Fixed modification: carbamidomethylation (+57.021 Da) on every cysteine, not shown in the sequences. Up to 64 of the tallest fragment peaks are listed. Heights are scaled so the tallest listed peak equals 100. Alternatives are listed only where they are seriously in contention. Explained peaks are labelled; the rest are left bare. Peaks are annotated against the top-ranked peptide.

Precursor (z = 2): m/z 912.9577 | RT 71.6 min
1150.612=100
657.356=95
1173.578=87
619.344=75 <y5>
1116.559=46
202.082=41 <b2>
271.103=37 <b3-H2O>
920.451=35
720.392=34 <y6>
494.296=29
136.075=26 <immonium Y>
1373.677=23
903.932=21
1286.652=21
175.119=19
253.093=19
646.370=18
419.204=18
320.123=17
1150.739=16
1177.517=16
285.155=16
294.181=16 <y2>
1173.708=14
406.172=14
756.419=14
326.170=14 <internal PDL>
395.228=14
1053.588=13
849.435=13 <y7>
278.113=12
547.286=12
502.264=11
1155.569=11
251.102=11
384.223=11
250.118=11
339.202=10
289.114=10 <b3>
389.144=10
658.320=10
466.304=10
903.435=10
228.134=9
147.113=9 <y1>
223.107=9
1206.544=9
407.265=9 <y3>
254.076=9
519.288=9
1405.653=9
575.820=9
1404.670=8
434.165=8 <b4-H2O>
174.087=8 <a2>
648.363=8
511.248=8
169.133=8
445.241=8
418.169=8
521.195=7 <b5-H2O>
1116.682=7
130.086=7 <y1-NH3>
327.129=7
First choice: NSSYSLGPVAETPDLFK
Reliability: near certain, 99%
Mods: none | Chemical formula: C82H125N19O28 | Precursor mass error: +3.7 ppm | Explained intensity: 26% | Cleavages seen: 8 of 16 | Protein: S100P-binding protein (S100PBP, Q96BU1) | Residues: 99-115 | Species: Homo sapiens | Residues the ladder does not order: N1-S2, Y4-A10, P13-D14

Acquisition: Biological source: Homo sapiens. Sample conditions: clinical group: histologically normal; time: adult; material: CD8+ T cells; extract: basic reversed-phase peptide fractionation; method: basic reversed-phase fractionation, LTQ Orbitrap Elite; fraction: 16. Cleavage enzyme: trypsin. Peptide fragmentation: HCD.